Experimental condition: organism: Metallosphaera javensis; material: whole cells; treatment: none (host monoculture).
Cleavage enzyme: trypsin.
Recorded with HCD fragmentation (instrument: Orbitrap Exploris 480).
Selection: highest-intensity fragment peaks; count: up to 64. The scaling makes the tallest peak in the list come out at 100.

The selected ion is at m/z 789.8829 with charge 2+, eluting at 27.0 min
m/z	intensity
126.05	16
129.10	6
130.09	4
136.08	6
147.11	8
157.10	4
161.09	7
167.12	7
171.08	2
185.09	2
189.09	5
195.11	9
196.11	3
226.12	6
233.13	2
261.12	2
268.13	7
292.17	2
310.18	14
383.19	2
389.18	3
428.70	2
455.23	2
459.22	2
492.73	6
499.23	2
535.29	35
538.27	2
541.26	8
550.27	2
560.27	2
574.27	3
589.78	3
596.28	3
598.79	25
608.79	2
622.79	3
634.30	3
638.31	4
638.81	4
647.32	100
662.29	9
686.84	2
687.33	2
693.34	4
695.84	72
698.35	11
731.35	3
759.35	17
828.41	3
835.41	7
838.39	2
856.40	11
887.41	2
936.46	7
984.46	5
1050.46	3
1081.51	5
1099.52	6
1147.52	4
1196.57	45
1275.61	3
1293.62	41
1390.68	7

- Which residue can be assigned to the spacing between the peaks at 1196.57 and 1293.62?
  Subtraction gives 97.05, which matches the residue mass of proline (P) (97.05).

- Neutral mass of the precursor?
  The calculation (m/z − 1.00728) × 2 returns 1577.751 Da.

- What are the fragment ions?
  147.11: y1 +K; 310.18: y2 +Y; 535.29: y4 +PQ; 698.35: y5 +Y; 835.41: y6 +H; 936.46: y7 +T; 1099.52: y8 +Y; 550.27: y8++; 1196.57: y9 +P; 598.79: y9++; 1293.62: y10 +P; 647.32: y10++; 1390.68: y11 +P; 695.84: y11++; 189.09: b2 +TS; 383.19: b4 +PP; 129.10: y1-H2O; 130.09: y1-NH3; 292.17: y2-H2O; 1081.51: y8-H2O; 541.26: y8-H2O++; 589.78: y9-H2O++; 1275.61: y10-H2O; 638.31: y10-H2O++; 638.81: y10-NH3++; 686.84: y11-H2O++; 687.33: y11-NH3++; 171.08: b2-H2O; 268.13: b3-H2O; 161.09: a2; 157.10: int. SP-CO; 167.12: int. PP-CO; 185.09: int. SP; 195.11: int. PP; 226.12: int. PQ; 233.13: int. PY-CO; 261.12: int. PY; 389.18: int. YPQ; 455.23: int. PPPY; 459.22: int. PPYT; 499.23: int. PYTH; 596.28: int. PPYTH; 662.29: int. PYTHY; 693.34: int. PPPYTH; 759.35: int. PPYTHY; 136.08: imm(Y)

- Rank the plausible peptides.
  TSPPPYTHYPQYK (0.99)

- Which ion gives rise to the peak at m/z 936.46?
  m/z 936.46 = y7; the last 7 residues (THYPQYK), charge 1+.

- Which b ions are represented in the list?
  b2 and b4.

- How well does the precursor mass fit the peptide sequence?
  The theoretical value, m/z 789.8830, yields a relative error of -0.1 ppm.

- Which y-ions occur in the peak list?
  y1, y2, y4, y5, y6, y7, y8, y9, y10 and y11.